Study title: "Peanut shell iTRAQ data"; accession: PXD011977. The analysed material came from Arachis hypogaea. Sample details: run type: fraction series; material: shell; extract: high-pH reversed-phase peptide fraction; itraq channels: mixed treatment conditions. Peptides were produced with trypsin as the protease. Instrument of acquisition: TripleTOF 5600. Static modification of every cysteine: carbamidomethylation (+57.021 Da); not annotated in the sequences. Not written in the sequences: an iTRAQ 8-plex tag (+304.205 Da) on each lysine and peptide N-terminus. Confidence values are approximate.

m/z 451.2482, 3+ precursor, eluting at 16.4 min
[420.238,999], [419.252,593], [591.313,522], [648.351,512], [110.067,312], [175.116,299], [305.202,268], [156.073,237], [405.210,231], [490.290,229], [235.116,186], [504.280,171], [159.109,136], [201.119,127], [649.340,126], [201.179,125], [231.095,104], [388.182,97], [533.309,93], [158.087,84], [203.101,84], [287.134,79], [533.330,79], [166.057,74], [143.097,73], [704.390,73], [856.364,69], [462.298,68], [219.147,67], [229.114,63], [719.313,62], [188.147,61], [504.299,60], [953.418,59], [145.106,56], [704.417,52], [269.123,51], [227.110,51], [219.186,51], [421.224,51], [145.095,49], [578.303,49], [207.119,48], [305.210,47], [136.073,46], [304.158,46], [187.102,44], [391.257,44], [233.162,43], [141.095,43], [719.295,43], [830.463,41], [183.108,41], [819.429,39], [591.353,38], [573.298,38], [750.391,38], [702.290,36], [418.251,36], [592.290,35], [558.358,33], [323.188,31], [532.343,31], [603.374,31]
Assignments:
* 175.116 = y1
* 287.134 = y2-NH3
* 304.158 = y2
* 388.182 = y3-NH3
* 405.210 = y3
* 420.238 = b1
* 504.280 = y4
* 533.330 = b2
* 573.298 = y5-H2O
* 591.313 = y5
* 648.351 = b3
* 704.390 = y6
* 819.429 = y7
* 830.463 = b5-H2O
Interpretation: DIDLSVTER
Assignment confidence: 99%
Molecular formula: C50[13C]7H98N15[15N]O21 | Precursor error: -5.2 ppm | Backbone bonds with an ion: 8 of 8 | Neutral mass: 1350.723 Da | Order not shown by the fragments: none